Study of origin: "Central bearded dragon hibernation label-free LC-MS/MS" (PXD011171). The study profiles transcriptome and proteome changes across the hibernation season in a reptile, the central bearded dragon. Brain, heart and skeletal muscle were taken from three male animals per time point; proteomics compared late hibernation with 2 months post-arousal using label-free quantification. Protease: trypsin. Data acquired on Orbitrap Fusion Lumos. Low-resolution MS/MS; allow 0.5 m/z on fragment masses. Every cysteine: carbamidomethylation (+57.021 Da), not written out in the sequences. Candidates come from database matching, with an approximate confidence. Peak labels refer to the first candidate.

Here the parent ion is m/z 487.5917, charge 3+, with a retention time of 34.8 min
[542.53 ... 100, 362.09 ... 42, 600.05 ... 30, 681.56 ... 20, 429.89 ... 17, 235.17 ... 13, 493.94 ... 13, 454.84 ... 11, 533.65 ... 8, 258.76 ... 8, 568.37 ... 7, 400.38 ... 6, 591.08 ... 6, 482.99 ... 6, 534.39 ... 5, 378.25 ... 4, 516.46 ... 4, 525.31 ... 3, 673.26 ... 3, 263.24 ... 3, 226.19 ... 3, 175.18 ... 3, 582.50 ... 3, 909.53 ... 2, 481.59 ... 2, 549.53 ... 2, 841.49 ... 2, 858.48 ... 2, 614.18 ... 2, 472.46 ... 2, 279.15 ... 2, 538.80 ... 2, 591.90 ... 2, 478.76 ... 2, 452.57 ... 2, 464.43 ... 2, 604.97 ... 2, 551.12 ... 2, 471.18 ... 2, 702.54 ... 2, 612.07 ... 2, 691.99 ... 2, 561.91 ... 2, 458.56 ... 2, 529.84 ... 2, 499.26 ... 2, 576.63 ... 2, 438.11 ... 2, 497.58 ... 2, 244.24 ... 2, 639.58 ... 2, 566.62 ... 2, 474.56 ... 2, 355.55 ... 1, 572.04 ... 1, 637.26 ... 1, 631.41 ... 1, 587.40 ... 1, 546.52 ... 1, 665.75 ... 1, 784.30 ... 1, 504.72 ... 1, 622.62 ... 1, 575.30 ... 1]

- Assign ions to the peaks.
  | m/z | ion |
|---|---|
| 175.18 | y1 |
| 235.17 | a2 |
| 258.76 | y4++ |
| 263.24 | b2 |
| 362.09 | y10+++ |
| 378.25 | b3 |
| 429.89 | y8++ or b12+++ |
| 454.84 | y12+++ |
| 493.94 | y9++ |
| 516.46 | y4 |
| 533.65 | y10-H2O++ |
| 542.53 | y10++ |
| 600.05 | y11++ |
| 681.56 | y12++ |
| 841.49 | y8-NH3 |
| 858.48 | y8 |

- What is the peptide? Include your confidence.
  - VYDPKGGLDNARR, probability 0.99

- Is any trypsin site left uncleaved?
  2; cleavage was missed after K5 and R12.

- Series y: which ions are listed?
  y1, y4, y8, y9, y10, y11 and y12.